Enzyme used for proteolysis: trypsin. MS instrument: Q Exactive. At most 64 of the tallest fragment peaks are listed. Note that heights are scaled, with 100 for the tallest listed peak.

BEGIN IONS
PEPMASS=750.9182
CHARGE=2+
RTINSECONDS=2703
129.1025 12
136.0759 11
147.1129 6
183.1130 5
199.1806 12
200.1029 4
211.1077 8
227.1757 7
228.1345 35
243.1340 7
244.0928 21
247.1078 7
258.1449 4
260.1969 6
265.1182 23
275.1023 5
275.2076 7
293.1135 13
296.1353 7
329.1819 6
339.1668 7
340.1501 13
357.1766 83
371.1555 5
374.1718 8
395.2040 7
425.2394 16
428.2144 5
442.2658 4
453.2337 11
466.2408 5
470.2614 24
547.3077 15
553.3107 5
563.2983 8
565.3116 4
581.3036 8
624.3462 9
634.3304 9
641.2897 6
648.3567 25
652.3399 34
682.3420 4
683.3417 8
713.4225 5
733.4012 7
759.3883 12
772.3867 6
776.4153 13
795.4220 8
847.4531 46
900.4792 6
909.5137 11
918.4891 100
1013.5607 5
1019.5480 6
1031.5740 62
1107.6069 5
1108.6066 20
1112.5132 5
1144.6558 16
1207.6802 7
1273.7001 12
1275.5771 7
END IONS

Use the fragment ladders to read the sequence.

Neutral precursor mass: 1499.822 Da, from m/z 750.9182 at charge 2+.

The y-ion series, read from the C-terminus, with a start of 19.018 (water plus a proton):
y1 147.1129: +128.0951 = K
y2 260.1969: +113.0840 = L/I
y? 547.3077: +287.1108 = a gap that may be T + W (this step gives no order)
y? 648.3567: +101.0490 = T
y? 776.4153: +128.0586 = Q
y? 847.4531: +71.0378 = A
y? 918.4891: +71.0360 = A
y? 1031.5740: +113.0849 = L/I
y? 1144.6558: +113.0818 = L/I
y? 1273.7001: +129.0443 = E
From the final y ion to the whole peptide (MH+): 227.13 = a gap that may be A + R, or L/I + N, or Q + V (this step gives no order)

In the b series, reading runs from the N-terminus and begins at a proton (1.007):
b2 228.1345: +227.1272 = a gap that may be A + R, or L/I + N, or Q + V (this step gives no order)
b3 357.1766: +129.0421 = E
b4 470.2614: +113.0848 = L/I

So far the sequence reads (227.1272 Da)ELLAAQT(287.1108 Da)LK, with masses in place of the unread parts. L is written for L/I.

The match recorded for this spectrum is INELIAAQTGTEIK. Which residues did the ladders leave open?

227.1272 = IN (calculated 227.127)
287.1108 = GTE (calculated 287.112)
Peptide mass: 1499.820 Da (calculated).

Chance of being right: 99%
Peak labels:
129.1025 y1-H2O+
147.1129 y1+
199.1806 LI-CO internal
200.1029 AQ internal
211.1077 b2-NH3+
227.1757 LI internal
228.1345 b2+
243.1340 EL internal
244.0928 NE internal
260.1969 y2+
329.1819 a3+
339.1668 b3-H2O+
340.1501 b3-NH3+
357.1766 b3+
442.2658 a4+
453.2337 b4-NH3+
470.2614 b4+
547.3077 y5+
648.3567 y6+
759.3883 y7-NH3+
776.4153 y7+
847.4531 y8+
900.4792 y9-H2O+
918.4891 y9+
1013.5607 y10-H2O+
1031.5740 y10+
1144.6558 y11+
1273.7001 y12+